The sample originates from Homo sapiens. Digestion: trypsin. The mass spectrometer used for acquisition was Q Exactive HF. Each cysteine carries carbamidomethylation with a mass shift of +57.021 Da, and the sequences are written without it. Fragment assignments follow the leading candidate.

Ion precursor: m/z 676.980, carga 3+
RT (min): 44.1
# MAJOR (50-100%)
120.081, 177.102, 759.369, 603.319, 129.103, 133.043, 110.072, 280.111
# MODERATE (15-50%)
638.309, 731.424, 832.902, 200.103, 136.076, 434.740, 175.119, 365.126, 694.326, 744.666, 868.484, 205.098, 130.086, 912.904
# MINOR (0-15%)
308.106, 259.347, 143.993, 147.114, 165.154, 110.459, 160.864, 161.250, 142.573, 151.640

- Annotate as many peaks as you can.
  175.119 (y1); 603.319 (y6); 731.424 (y7); 868.484 (y8); 434.740 (y8²⁺); 638.309 (y11²⁺); 759.369 (y13²⁺); 832.902 (y14²⁺); 912.904 (y15²⁺); 205.098 (b2); 365.126 (b3); 694.326 (y12-NH3²⁺); 177.102 (a2); 200.103 (internal AQ); 280.111 (internal FC-CO); 308.106 (internal FC); 110.072 (imm(H)); 120.081 (imm(F)); 133.043 (imm(C(cam))); 136.076 (imm(Y))

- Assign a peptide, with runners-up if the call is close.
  {"GFCFLEYEDHKSAAQAR": "firm"}